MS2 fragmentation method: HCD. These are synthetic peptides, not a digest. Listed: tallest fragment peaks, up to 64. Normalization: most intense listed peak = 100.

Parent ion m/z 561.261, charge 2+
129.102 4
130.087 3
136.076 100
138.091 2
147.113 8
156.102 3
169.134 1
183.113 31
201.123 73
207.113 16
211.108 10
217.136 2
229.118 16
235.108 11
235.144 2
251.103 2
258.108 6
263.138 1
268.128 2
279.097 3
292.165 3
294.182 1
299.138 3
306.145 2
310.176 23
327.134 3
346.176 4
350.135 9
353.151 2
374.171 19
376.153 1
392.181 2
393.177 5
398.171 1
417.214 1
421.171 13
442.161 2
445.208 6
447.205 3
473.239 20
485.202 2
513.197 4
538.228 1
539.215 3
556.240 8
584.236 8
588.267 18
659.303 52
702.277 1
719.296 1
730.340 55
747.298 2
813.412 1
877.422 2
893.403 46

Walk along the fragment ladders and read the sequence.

The neutral mass of the precursor (m/z 561.261, 2+) is 1120.507 Da.

y ions, from the C-terminus, starting at water plus a proton (19.018):
y1 147.113: +128.095 = K
y2 310.176: +163.063 = Y
y3 473.239: +163.063 = Y
y4 588.267: +115.028 = D
y5 659.303: +71.036 = A
y6 730.340: +71.037 = A
y7 893.403: +163.063 = Y
Step from the last y ion to MH+: 228.11 = a gap that fits D + L/I, or E + V, or M + P (order open)

Beginning at a proton (1.007), read the b ions from the N-terminus:
b2 229.118: +228.111 = a gap that fits D + L/I, or E + V, or M + P (order open)
b3 392.181: +163.063 = Y

Partial sequence: [228.111]YAADYYK.

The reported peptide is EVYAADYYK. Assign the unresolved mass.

Gap 228.111 -> EV (228.111)
Whole peptide: calculated 1120.508 Da, measured 1120.507.

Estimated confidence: confident, 99%
Assignments: imm Y = 136.076; a2+ = 201.123; y6+ = 730.340; y5+ = 659.303; y7+ = 893.403; y2+ = 310.176; y3+ = 473.239; b3-H2O+ = 374.171; y4+ = 588.267; int. YA-CO = 207.113; b2+ = 229.118; int. YAAD = 421.171; int. YA = 235.108; b2-H2O+ = 211.108; int. ADY = 350.135; y1+ = 147.113; int. AAD = 258.108; b4-H2O+ = 445.208; int. ADYY = 513.197; y1-H2O+ = 129.102; int. YY-CO = 299.138; int. YY = 327.134; y2-H2O+ = 292.165; y1-NH3+ = 130.087; y7++ = 447.205; int. DY = 279.097; int. YAA = 306.145; int. DYY = 442.161; int. DY-CO = 251.103; int. VY-CO = 235.144; b3+ = 392.181; int. VY = 263.138